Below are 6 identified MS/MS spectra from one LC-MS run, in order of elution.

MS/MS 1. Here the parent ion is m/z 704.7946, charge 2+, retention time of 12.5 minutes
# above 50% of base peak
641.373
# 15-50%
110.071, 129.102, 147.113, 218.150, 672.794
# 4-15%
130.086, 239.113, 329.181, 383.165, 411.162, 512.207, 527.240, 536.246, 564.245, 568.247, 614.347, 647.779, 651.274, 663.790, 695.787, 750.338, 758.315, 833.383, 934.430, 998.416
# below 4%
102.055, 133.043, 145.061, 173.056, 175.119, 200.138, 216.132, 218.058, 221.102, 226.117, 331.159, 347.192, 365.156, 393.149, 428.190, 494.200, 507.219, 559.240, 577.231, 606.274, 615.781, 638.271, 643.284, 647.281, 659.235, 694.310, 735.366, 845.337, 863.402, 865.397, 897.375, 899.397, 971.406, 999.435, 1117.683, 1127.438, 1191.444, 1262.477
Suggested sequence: DGTHTM[+15.9949]VSGC[+57.0215]EAK
Confidence: 99%
Chemical formula: C54H89N17O23S2; Monoisotopic mass: 1407.5759 Da; Residues whose order the peaks leave open: none
Fragment assignments:
147.113 → y1 +K
218.150 → y2 +A
347.192 → y3 +E
507.219 → y4 +C[+57.0215]
564.245 → y5 +G
651.274 → y6 +S
750.338 → y7 +V
897.375 → y8 +M[+15.9949]
998.416 → y9 +T
568.247 → y10^2+ +H
647.281 → y12^2+ +GT
173.056 → b2 +DG
411.162 → b4 +TH
512.207 → b5 +T
659.235 → b6 +M[+15.9949]
758.315 → b7 +V
845.337 → b8 +S
1191.444 → b11 +GC[+57.0215]E
1262.477 → b12 +A
129.102 → y1-H2O
130.086 → y1-NH3
200.138 → y2-H2O
329.181 → y3-H2O
833.383 → y8-CH4SO
934.430 → y9-CH4SO
536.246 → y10-CH4SO^2+
559.240 → y10-H2O^2+
638.271 → y12-H2O^2+
393.149 → b4-H2O
494.200 → b5-H2O
694.310 → b7-CH4SO
1127.438 → b11-CH4SO
145.061 → a2
383.165 → a4
672.794 → prec-CH4SO^2+
695.787 → prec-H2O^2+
102.055 → E immonium
110.071 → H immonium
133.043 → C(cam) immonium

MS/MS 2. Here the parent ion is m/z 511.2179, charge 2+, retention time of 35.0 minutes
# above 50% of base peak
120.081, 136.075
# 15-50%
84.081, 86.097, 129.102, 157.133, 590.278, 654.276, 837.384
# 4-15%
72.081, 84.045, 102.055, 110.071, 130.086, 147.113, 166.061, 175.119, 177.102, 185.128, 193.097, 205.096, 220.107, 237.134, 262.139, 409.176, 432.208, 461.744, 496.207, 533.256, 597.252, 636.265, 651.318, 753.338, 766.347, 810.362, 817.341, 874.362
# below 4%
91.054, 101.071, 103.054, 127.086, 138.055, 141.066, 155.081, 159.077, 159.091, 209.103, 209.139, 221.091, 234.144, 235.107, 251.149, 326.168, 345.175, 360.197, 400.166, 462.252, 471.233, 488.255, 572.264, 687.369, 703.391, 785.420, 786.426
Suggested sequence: FGYGTSM[+15.9949]DK
Confidence: 99%
Chemical formula: C44H64N10O16S; Monoisotopic mass: 1020.4222 Da; Residues whose order the peaks leave open: none
Fragment assignments:
147.113 → y1 +K
262.139 → y2 +D
409.176 → y3 +M[+15.9949]
496.207 → y4 +S
597.252 → y5 +T
654.276 → y6 +G
817.341 → y7 +Y
874.362 → y8 +G
205.096 → b2 +FG
129.102 → y1-H2O
130.086 → y1-NH3
345.175 → y3-CH4SO
432.208 → y4-CH4SO
533.256 → y5-CH4SO
590.278 → y6-CH4SO
636.265 → y6-H2O
753.338 → y7-CH4SO
400.166 → y7-H2O^2+
810.362 → y8-CH4SO
177.102 → a2
141.066 → internal-GT-H2O
159.077 → internal-GT
193.097 → internal-GY-CO
221.091 → internal-GY
84.081 → K-NH3 immonium
120.081 → F immonium
136.075 → Y immonium

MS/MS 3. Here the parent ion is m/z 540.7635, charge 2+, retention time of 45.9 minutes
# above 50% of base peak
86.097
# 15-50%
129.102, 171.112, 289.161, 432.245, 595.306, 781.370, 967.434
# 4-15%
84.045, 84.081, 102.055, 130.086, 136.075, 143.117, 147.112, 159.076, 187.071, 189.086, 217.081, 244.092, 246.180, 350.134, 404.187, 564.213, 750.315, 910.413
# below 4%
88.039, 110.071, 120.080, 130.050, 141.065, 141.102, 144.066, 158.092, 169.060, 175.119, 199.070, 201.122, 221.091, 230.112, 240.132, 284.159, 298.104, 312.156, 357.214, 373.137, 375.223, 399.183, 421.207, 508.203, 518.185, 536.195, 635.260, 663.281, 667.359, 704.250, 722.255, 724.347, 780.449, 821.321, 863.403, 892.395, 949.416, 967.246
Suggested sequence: LGEGEYGEVK
Confidence: 99%
Chemical formula: C47H73N11O18; Monoisotopic mass: 1079.5135 Da; Residues whose order the peaks leave open: none
Fragment assignments:
147.112 → y1 +K
246.180 → y2 +V
375.223 → y3 +E
432.245 → y4 +G
595.306 → y5 +Y
724.347 → y6 +E
781.370 → y7 +G
910.413 → y8 +E
967.434 → y9 +G
171.112 → b2 +LG
129.102 → y1-H2O
130.086 → y1-NH3
357.214 → y3-H2O
892.395 → y8-H2O
949.416 → y9-H2O
143.117 → a2
159.076 → internal-GE-CO
169.060 → internal-GE-H2O
187.071 → internal-GE
221.091 → internal-YG
244.092 → internal-GEG
350.134 → internal-GEY
373.137 → internal-GEGE
84.045 → E-H2O immonium
84.081 → K-NH3 immonium
86.097 → L/I immonium
102.055 → E immonium
136.075 → Y immonium

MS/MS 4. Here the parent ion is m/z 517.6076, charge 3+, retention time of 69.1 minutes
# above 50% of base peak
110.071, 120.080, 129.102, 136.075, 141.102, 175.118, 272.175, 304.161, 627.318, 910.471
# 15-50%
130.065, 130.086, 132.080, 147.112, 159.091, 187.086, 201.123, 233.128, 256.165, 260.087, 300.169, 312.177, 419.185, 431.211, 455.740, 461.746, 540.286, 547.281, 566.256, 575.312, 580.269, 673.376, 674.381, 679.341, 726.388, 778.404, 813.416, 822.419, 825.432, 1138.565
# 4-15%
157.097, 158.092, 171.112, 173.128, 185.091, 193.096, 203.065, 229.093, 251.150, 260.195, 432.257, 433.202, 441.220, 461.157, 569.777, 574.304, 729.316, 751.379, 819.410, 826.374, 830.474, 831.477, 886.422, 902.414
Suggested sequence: LWIGGNPSVSVEHR
Confidence: 99%
Chemical formula: C69H107N21O20; Monoisotopic mass: 1549.8001 Da; Residues whose order the peaks leave open: L1-W2, G4-N6
Fragment assignments:
175.118 → y1 +R
312.177 → y2 +H
441.220 → y3 +E
540.286 → y4 +V
627.318 → y5 +S
726.388 → y6 +V
813.416 → y7 +S
910.471 → y8 +P
455.740 → y8^2+
1138.565 → y11 +GGN
569.777 → y11^2+
300.169 → b2 +LW
825.432 → b8
158.092 → y1-NH3
272.175 → a2
229.093 → internal-GGN
110.071 → H immonium
159.091 → W immonium

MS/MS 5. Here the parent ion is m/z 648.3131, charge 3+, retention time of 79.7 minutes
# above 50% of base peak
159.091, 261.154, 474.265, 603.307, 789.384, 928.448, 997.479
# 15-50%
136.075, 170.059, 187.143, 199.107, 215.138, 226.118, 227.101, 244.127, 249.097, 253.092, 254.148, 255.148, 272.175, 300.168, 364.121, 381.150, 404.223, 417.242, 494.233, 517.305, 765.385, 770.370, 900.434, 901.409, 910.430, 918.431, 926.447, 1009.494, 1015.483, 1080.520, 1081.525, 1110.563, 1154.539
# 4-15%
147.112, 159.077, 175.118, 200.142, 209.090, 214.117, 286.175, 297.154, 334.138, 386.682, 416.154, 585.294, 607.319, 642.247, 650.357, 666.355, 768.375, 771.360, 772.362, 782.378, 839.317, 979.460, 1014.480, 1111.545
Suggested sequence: GTLLQHDYPEWEGGVNK
Confidence: 99%
Chemical formula: C87H127N23O28; Monoisotopic mass: 1941.9221 Da; Residues whose order the peaks leave open: G1-T2, L3-H6, G14-V15
Fragment assignments:
147.112 → y1 +K
261.154 → y2 +N
417.242 → y4 +GV
474.265 → y5 +G
603.307 → y6 +E
789.384 → y7 +W
918.431 → y8 +E
1015.483 → y9 +P
159.077 → b2 +GT
650.357 → b6
765.385 → b7 +D
928.448 → b8 +Y
1154.539 → b10 +PE
244.127 → y2-NH3
585.294 → y6-H2O
772.362 → y7-NH3
386.682 → y7-NH3^2+
901.409 → y8-NH3
997.479 → y9-H2O
254.148 → b3-H2O
910.430 → b8-H2O
187.143 → internal-TL-CO
199.107 → internal-PE-CO
209.090 → internal-PE-H2O
214.117 → internal-VN
215.138 → internal-TL
227.101 → internal-PE
253.092 → internal-HD
381.150 → internal-QHD
416.154 → internal-HDY
494.233 → internal-LQHD
136.075 → Y immonium
159.091 → W immonium

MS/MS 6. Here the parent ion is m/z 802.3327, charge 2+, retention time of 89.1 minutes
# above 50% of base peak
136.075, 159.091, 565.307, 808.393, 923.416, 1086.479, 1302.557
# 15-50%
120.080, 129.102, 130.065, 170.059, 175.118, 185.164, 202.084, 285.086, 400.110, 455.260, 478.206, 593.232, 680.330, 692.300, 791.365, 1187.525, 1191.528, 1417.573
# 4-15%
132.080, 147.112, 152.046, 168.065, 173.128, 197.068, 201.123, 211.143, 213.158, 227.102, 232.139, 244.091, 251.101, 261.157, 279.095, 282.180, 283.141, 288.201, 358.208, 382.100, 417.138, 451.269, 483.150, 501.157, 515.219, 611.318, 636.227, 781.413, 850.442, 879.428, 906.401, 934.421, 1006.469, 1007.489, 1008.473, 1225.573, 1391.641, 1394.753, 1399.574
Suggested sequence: WDDTYDQDNYLR
Confidence: 99%
Chemical formula: C70H94N18O26; Monoisotopic mass: 1602.6587 Da; Residues whose order the peaks leave open: none
Fragment assignments:
175.118 → y1 +R
288.201 → y2 +L
451.269 → y3 +Y
565.307 → y4 +N
680.330 → y5 +D
808.393 → y6 +Q
923.416 → y7 +D
1086.479 → y8 +Y
1187.525 → y9 +T
1302.557 → y10 +D
1417.573 → y11 +D
417.138 → b3 +WDD
791.365 → y6-NH3
906.401 → y7-NH3
1399.574 → y11-H2O
244.091 → internal-DQ
251.101 → internal-YD-CO
279.095 → internal-YD
136.075 → Y immonium
159.091 → W immonium

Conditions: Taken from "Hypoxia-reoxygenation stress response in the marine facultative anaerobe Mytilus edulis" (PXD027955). The sample derives from Mytilus edulis. Digestion enzyme: trypsin. Instrument for these spectra: Q Exactive.